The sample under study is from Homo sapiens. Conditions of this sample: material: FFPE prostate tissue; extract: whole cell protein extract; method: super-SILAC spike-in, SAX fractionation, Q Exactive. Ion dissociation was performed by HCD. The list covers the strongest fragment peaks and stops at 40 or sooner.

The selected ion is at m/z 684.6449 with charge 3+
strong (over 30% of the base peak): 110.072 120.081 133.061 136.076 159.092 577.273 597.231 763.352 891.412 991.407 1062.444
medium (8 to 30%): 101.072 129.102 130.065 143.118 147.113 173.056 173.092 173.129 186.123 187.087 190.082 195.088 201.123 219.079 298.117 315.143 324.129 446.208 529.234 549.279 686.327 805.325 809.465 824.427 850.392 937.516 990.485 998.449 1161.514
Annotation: 133.06 y1 +N; 190.08 y2 +G; 597.23 y5 +PM[Oxidation]Y; 805.33 y7 +AH; 991.41 y8 +W; 1062.44 y9 +A; 1161.51 y10 +V; 195.09 b2 +GH; 324.13 b3 +E; 577.27 b6 +GPV; 763.35 b7 +W; 891.41 b8 +Q; 446.21 b8(2+); 990.49 b9 +V; 850.39 b15(2+); 173.06 y2-17; 998.45 y9-64; 549.28 a6; 315.14 internal WQ; 101.07 immonium Q; 110.07 immonium H; 136.08 immonium Y; 159.09 immonium W
Sequence: GHEGPVWQVAWAHPM[Oxidation]YGN, 99%
PTMs: oxidation on M15
Molecular formula: C94H126N26O25S
Precursor mass error: +1.0 ppm
Matched intensity: 69%
Cleavages seen: 12 of 17
Taxon: Homo sapiens
Measured neutral mass: 2050.913 Da
Order not fixed by the main ion series: G1-H2, G4-V6, A12-H13, P14-M15